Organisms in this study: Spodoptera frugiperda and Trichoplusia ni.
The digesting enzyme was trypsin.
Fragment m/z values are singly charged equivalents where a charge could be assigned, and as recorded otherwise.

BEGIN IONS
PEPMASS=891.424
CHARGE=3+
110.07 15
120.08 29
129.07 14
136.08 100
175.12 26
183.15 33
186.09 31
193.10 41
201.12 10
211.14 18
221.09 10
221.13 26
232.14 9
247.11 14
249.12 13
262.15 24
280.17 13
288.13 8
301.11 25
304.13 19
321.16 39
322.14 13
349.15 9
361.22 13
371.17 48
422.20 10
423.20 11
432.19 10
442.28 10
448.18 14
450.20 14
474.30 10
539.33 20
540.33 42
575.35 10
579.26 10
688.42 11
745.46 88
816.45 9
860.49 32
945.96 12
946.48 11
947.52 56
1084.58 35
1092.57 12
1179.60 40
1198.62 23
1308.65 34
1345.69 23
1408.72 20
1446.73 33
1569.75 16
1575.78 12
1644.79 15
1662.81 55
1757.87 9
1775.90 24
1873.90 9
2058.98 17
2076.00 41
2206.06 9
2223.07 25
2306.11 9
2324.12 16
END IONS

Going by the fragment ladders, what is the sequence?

Precursor m/z 891.424, charge 3+, neutral mass 2671.250 Da.

y-ion ladder, read starting at the C-terminus, from H2O plus a proton (19.018):
y1 175.12: +156.10 = R
y2 262.15: +87.03 = S
y3 361.22: +99.07 = V
y4 474.30: +113.08 = L/I
y5 575.35: +101.05 = T
y7 745.46: +170.11 = a gap that fits A + V, or G + L/I (order open)
y8 860.49: +115.03 = perhaps D
y9 947.52: +87.03 = S
y10 1084.58: +137.06 = H
y11 1198.62: +114.04 = N
y12 1345.69: +147.07 = F
y13 1446.73: +101.04 = T
y14 1575.78: +129.05 = E
y15 1662.81: +87.03 = S
y16 1775.90: +113.09 = L/I
y 2076.00: +300.10 = an unread stretch
y 2223.07: +147.07 = F
y 2324.12: +101.05 = T
Taking the last y ion from MH+ leaves 348.14 = an unread stretch

Reading from the N-terminal end, the b series starts at a proton (1.007):
b 129.07: +128.06 = a gap that fits Q, or A + G (order open)
b 186.09: +57.02 = G
b 349.15: +163.06 = Y
b 450.20: +101.05 = T

Together the steps give (128.06 Da)GYTF(300.10 Da)LSETFNHS(115.03 Da)(170.11 Da)TLVSR, with each open stretch written as its mass. Any L could be I.

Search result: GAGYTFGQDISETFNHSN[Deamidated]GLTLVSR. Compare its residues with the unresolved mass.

128.06 = GA (calculated 128.059)
300.10 = GQD (calculated 300.107)
115.03 = N[Deamidated] (calculated 115.027)
170.11 = GL (calculated 170.106)
Total: 2671.251 Da calculated, 2671.250 Da from the precursor.

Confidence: firm, 99%
Peak annotations: 110.07 -> Imm-H | 120.08 -> Imm-F | 129.07 -> b2 | 136.08 -> Imm-Y | 175.12 -> y1 | 186.09 -> b3 | 193.10 -> GY-CO internal | 201.12 -> IS internal | 221.09 -> GY internal | 221.13 -> TF-CO internal | 249.12 -> TF internal | 262.15 -> y2 | 301.11 -> GQD internal | 304.13 -> GYT-H2O internal | 321.16 -> a4 | 322.14 -> GYT internal | 349.15 -> b4 | 361.22 -> y3 | 422.20 -> a5 | 432.19 -> b5-H2O | 448.18 -> FGQD internal | 450.20 -> b5 | 474.30 -> y4 | 575.35 -> y5 | 579.26 -> b6-H2O | 745.46 -> y7 | 860.49 -> y8 | 945.96 -> y17++ | 947.52 -> y9 | 1084.58 -> y10 | 1198.62 -> y11 | 1345.69 -> y12 | 1446.73 -> y13 | 1575.78 -> y14 | 1644.79 -> y15-H2O | 1662.81 -> y15 | 1757.87 -> y16-H2O | 1775.90 -> y16 | 1873.90 -> y17-NH3 | 2058.98 -> y19-NH3 | 2076.00 -> y19 | 2206.06 -> y20-NH3 | 2223.07 -> y20 | 2306.11 -> y21-H2O | 2324.12 -> y21